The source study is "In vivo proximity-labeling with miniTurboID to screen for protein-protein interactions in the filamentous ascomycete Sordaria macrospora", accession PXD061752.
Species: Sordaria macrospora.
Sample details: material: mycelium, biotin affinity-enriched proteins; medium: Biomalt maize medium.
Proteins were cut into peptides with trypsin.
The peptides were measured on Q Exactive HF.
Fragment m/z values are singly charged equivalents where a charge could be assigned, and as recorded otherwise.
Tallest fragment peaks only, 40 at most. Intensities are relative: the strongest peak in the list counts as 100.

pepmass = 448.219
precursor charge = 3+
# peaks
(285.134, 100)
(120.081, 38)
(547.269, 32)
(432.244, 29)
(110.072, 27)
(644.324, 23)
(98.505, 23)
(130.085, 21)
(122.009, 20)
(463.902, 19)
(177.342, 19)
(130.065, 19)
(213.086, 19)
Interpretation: FHWDLPDGLDK - 0.90
Modified residues: none | Chemical formula: C63H87N15O18 | Matched intensity: 74% | Bond coverage: 4 of 10 | From protein: beta-glucosidase (SMACR_02293, A0A8S8ZHS7) | Position in protein: 119-129 | Species: Sordaria macrospora | Residues whose order the peaks leave open: F1-H2, W3-L5, G8-K11
Peak labels:
| m/z | ion |
|---|---|
| 110.072 | imm. H |
| 120.081 | imm. F |
| 130.085 | y1-NH3 |
| 213.086 | internal PD |
| 285.134 | b2 |
| 432.244 | y4 |
| 547.269 | y5 |
| 644.324 | y6 |